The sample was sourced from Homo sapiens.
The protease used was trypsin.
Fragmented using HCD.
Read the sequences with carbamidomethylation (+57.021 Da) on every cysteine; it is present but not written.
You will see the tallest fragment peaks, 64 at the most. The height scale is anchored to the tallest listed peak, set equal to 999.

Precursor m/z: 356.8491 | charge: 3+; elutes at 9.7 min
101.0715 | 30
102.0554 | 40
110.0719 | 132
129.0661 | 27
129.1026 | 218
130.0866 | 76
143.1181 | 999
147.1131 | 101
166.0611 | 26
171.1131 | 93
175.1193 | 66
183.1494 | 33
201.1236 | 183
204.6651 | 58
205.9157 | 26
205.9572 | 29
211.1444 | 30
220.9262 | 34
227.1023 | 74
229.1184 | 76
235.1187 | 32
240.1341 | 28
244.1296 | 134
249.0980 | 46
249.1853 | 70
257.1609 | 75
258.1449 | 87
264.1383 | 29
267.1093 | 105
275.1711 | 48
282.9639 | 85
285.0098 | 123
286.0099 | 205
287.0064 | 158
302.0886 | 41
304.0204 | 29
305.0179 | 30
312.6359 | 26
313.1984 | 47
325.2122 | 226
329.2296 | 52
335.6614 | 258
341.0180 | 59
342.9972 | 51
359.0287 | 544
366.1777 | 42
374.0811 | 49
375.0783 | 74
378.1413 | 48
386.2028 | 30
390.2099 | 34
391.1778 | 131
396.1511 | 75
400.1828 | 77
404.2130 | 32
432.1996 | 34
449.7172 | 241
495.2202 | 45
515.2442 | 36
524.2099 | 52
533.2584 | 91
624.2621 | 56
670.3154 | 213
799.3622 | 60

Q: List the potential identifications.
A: GIVEHEEQK
ID confidence: 99%
Other candidates: none found

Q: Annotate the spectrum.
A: 147.1131 (y1), 275.1711 (y2), 404.2130 (y3), 533.2584 (y4), 670.3154 (y5), 335.6614 (y5++), 799.3622 (y6), 400.1828 (y6++), 449.7172 (y7++), 171.1131 (b2), 129.1026 (y1-H2O), 130.0866 (y1-NH3), 257.1609 (y2-H2O), 258.1449 (y2-NH3), 386.2028 (y3-H2O), 515.2442 (y4-H2O), 391.1778 (y6-H2O++), 143.1181 (a2), 201.1236 (int VE-CO), 229.1184 (int VE), 249.0980 (int EH-H2O), 267.1093 (int EH), 366.1777 (int VEH), 378.1413 (int EHE-H2O), 396.1511 (int EHE), 495.2202 (int VEHE), 524.2099 (int HEEQ), 101.0715 (imm Q), 102.0554 (imm E), 110.0719 (imm H)

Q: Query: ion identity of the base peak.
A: At m/z 143.1181: a2, corresponding to the first 2 residues (GI), charge 1+, minus CO.

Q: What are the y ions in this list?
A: y1, y2, y3, y4, y5, y6 and y7.